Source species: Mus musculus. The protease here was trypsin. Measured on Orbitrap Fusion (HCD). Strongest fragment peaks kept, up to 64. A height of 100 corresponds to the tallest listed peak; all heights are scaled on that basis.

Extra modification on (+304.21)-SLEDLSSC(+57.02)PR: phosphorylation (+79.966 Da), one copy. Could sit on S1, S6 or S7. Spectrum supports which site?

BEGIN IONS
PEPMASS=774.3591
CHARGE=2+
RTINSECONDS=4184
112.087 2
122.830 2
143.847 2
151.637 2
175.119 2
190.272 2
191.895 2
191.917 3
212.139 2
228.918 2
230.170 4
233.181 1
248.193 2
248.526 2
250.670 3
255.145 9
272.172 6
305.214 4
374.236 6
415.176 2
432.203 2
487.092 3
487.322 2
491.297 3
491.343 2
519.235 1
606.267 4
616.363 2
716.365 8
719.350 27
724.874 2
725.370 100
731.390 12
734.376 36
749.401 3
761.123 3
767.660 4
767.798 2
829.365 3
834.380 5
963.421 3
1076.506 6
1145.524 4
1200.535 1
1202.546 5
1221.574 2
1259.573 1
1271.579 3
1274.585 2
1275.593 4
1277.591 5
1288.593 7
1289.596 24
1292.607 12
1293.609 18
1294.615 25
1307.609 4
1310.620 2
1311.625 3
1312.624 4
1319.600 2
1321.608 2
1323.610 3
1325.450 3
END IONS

Placement on S1 fits y6 at 719.350, y7 at 834.380 and y9 at 1076.506; placement on S6 does not. For y6 at 719.350, y7 at 834.380 and y9 at 1076.506, S1 gives a match and placement on S7 gives none. Modified at S1: (+304.21)-S(+79.97)LEDLSSC(+57.02)PR.

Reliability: secure
Fragment matches:
175.119: y1
272.172: y2
432.203: y3
519.235: y4
606.267: y5
719.350: y6
834.380: y7
963.421: y8
1076.506: y9
829.365: b4
255.145: y2-NH3
415.176: y3-NH3
487.322: b2-H3PO4
616.363: b3-H3PO4
731.390: b4-H3PO4
725.370: parent-H3PO4++
112.087: R-NH3 immonium
305.214: tag ion